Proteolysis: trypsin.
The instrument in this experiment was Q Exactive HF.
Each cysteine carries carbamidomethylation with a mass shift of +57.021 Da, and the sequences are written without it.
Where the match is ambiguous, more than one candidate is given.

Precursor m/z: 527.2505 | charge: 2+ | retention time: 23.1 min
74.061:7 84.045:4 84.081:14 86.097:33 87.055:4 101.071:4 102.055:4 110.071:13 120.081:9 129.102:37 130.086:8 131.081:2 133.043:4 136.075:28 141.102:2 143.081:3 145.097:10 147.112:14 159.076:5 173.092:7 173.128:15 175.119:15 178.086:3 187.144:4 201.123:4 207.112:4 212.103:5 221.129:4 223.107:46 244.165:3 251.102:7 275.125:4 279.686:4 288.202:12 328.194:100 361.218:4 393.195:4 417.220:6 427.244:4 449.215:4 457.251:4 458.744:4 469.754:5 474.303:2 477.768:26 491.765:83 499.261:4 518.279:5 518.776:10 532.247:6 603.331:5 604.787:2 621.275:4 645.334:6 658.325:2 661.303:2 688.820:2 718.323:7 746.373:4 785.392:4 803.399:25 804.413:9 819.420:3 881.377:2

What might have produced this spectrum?
  SYGTLDNGAR, probability 99%

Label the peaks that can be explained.
74.061 = imm T | 86.097 = imm L/I | 87.055 = imm N | 136.075 = imm Y | 175.119 = y1 | 223.107 = a2 | 251.102 = b2 | 393.195 = y8-18^2 | 417.220 = y4 | 532.247 = y5 | 645.334 = y6 | 746.373 = y7 | 785.392 = y8-18 | 803.399 = y8

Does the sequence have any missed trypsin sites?
No.

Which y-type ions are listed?
y1, y4, y5, y6, y7 and y8.

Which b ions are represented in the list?
b2.

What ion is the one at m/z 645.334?
The ion at m/z 645.334 is y6, corresponding to the last 6 residues (LDNGAR), charge 1+.